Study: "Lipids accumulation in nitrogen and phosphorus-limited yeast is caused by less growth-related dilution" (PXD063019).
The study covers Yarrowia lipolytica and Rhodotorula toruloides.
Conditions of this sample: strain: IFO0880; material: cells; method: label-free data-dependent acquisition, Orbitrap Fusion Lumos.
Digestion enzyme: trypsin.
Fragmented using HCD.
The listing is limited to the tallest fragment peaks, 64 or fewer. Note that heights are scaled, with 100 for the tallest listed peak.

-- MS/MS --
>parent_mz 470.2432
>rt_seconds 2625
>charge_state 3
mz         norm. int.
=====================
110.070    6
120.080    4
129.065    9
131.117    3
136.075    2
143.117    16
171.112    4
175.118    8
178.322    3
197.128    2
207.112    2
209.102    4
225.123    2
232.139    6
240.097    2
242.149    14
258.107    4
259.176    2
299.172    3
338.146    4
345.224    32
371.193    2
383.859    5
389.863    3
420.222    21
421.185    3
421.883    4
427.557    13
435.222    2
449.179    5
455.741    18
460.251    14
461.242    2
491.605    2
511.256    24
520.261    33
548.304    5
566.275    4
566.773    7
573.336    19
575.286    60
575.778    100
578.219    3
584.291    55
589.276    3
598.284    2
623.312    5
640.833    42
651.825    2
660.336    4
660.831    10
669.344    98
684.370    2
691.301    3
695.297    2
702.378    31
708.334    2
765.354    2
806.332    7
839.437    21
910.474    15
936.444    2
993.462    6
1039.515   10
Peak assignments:
* 175.118 = y1+
* 232.139 = y2+
* 345.224 = y3+
* 460.251 = y4+
* 573.336 = y5+
* 702.378 = y6+
* 839.437 = y7+
* 420.222 = y7++
* 910.474 = y8+
* 455.741 = y8++
* 1039.515 = y9+
* 520.261 = y9++
* 584.291 = y10++
* 389.863 = y10+++
* 640.833 = y11++
* 427.557 = y11+++
* 669.344 = y12++
* 129.065 = b2+
* 242.149 = b3+
* 684.370 = y6-H2O+
* 511.256 = y9-H2O++
* 575.286 = y10-H2O++
* 575.778 = y10-NH3++
* 660.336 = y12-H2O++
* 660.831 = y12-NH3++
* 143.117 = internal-GL-CO
* 171.112 = internal-GL
* 209.102 = internal-AH
* 240.097 = internal-QE-H2O
* 258.107 = internal-QE
* 299.172 = internal-GLQ
* 338.146 = internal-EAH
* 371.193 = internal-LQE
* 110.070 = imm. H
Possible peptides:
#1 AGLQEAHELDLGR (0.99)
Precursor mass error: -2.0 ppm
Share of listed intensity explained: 88%
Bond coverage: 12 of 12
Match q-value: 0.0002
Observed mass: 1407.708 Da
Order not shown by the fragments: none